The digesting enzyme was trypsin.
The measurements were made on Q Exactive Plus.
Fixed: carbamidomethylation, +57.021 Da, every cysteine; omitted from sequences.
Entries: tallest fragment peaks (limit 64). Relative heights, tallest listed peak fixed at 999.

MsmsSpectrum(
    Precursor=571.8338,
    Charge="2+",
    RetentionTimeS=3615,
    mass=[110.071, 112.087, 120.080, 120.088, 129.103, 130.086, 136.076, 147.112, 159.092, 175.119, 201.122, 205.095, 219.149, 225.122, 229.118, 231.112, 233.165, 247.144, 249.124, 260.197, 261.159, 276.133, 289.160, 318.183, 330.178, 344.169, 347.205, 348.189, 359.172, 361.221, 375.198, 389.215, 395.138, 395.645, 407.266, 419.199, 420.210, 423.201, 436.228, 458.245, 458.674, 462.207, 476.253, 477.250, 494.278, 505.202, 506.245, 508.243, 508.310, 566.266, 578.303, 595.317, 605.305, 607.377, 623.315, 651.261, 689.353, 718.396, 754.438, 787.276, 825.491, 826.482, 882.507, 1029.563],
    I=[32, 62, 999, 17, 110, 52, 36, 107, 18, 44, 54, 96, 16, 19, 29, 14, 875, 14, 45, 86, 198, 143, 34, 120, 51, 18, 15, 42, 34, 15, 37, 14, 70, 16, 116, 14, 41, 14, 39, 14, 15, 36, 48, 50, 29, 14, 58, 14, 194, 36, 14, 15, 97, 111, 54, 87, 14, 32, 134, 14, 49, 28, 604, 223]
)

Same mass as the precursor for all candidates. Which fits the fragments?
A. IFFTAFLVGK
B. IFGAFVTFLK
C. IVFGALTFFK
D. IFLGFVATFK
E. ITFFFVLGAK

It's B: IFGAFVTFLK.

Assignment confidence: 99%
Interpreted peaks: y1 147.112, y2 260.197, y3 407.266, y4 508.310, y5 607.377, y6 754.438, y7 825.491, y8 882.507, y9 1029.563, b2 261.159, b3 318.183, b4 389.215, y1-H2O 129.103, y1-NH3 130.086, b7-H2O 718.396, a2 233.165, a4 361.221, VT internal 201.122, FG internal 205.095, FV-CO internal 219.149, TF-H2O internal 231.112, FV internal 247.144, TF internal 249.124, FGA internal 276.133, FVT-H2O internal 330.178, FVT internal 348.189, GAFV internal 375.198, FGAF internal 423.201, imm F 120.080